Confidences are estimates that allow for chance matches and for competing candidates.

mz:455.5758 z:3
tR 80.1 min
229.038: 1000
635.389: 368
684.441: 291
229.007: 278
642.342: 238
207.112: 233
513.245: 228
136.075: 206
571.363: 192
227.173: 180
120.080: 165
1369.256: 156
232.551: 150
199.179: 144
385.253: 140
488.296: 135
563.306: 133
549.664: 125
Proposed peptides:
- HIDFPIPC[Carbamidomethyl]PLR | 90%
Formula: C63H97N17O15S; Monoisotopic mass: 1363.7071 Da; Precursor error: -1.1 ppm; Cleavages seen: 3 of 10; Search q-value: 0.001; Source protein: Mitogen-activated protein kinase kinase kinase kinase 3 (MAP4K3, Q8IVH8); Protein positions: 713-723; Protein's organism: Homo sapiens; Precursor neutral mass: 1363.706 Da
Assigned peaks:
229.038: 1000 = ?
635.389: 368 = ?
684.441: 291 = ?
229.007: 278 = ?
642.342: 238 = y(5)
207.112: 233 = ?
513.245: 228 = b(4)
136.075: 206 = ?
571.363: 192 = ?
227.173: 180 = ?
120.080: 165 = imm F
1369.256: 156 = ?
232.551: 150 = ?
199.179: 144 = ?
385.253: 140 = y(3)
488.296: 135 = ?
563.306: 133 = ?
549.664: 125 = ?

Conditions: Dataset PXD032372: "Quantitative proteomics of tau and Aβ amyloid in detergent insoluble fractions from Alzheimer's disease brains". The sample material stems from Homo sapiens. Sample details: material: frontal cortex; clinical group: Alzheimer's disease. Proteins were cut into peptides with trypsin. Instrument: Orbitrap Eclipse, HCD.